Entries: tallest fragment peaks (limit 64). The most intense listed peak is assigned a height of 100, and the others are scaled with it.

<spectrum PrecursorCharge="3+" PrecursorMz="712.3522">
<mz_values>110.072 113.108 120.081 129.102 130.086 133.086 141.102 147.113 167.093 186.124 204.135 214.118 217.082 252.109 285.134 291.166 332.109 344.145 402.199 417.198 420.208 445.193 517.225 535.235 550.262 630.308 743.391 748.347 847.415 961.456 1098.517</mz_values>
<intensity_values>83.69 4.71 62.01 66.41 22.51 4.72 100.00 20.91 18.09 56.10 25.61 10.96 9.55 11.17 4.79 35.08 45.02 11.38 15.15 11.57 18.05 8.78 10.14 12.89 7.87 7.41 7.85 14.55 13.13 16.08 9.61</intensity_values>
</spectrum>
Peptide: (+57.02)-KTDDIIFFHNVNVDESGK, 80%; alternatively anything else, 20%
Ion assignments:
* 110.07 = imm H
* 120.08 = imm F
* 129.10 = y1-H2O
* 130.09 = y1-NH3
* 147.11 = y1
* 186.12 = b1
* 204.14 = y2
* 214.12 = internal-NV
* 217.08 = internal-TD
* 252.11 = internal-HN
* 285.13 = internal-FH
* 291.17 = y3
* 332.11 = internal-TDD
* 344.15 = internal-DDI
* 402.20 = b3
* 420.21 = y4
* 445.19 = internal-TDDI
* 517.23 = b4
* 535.24 = y5
* 630.31 = b5
* 743.39 = b6
* 748.35 = y7
* 847.42 = y8
* 961.46 = y9
* 1098.52 = y10

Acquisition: Sample species: Rattus norvegicus. Conditions of this sample: method: nanoLC-MS/MS, data-dependent acquisition, label-free. Peptides were generated by digestion with trypsin.